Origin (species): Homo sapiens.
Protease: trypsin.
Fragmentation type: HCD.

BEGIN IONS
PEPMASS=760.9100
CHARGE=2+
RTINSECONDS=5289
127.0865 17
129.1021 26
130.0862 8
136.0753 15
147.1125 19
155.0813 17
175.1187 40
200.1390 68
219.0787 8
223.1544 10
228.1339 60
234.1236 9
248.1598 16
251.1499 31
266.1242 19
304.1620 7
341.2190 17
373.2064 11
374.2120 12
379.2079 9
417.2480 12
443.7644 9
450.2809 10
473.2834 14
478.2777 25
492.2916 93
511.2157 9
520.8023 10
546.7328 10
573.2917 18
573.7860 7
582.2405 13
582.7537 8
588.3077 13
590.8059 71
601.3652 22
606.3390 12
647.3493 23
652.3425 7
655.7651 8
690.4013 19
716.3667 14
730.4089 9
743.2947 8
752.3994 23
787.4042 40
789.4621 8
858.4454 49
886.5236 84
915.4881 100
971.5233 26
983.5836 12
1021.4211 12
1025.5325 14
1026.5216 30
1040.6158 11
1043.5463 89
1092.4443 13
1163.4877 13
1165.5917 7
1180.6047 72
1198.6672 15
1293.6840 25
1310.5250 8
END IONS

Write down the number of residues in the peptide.
13 residues.

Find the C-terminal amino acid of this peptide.
It is arginine (R).

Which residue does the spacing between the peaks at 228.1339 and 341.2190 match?
Observed difference: 113.0851. Matching residue: leucine or isoleucine (L/I). Residue mass: 113.0841.

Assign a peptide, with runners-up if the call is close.
* NILHQGQEAILQ[Deamidated]R	99%

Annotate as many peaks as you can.
| m/z | ion |
|---|---|
| 175.12 | y1 |
| 200.14 | a2 |
| 223.15 | internal LH-CO |
| 228.13 | b2 |
| 251.15 | internal LH |
| 266.12 | internal HQ |
| 304.16 | y2 |
| 341.22 | b3 |
| 379.21 | internal LHQ |
| 417.25 | y3 |
| 450.28 | a4 |
| 478.28 | b4 |
| 492.29 | internal ILHQ |
| 590.81 | y10++ |
| 601.37 | y5 |
| 606.34 | b5 |
| 647.35 | y11++ |
| 730.41 | y6 |
| 752.40 | p-NH3++ |
| 915.49 | y8 |
| 1025.53 | y9-H2O |
| 1026.52 | y9-NH3 |
| 1043.55 | y9 |
| 1180.60 | y10 |
| 1293.68 | y11 |

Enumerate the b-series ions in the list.
b2, b3, b4 and b5.

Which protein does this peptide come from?
m7GpppX diphosphatase (DCPS, Q96C86), residues 243 to 255.

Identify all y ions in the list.
y1, y2, y3, y5, y6, y8, y9, y10 and y11.

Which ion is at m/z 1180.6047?
Assignment for m/z 1180.6047: y10, i.e. the last 10 residues (HQGQEAILQR), charge 1+.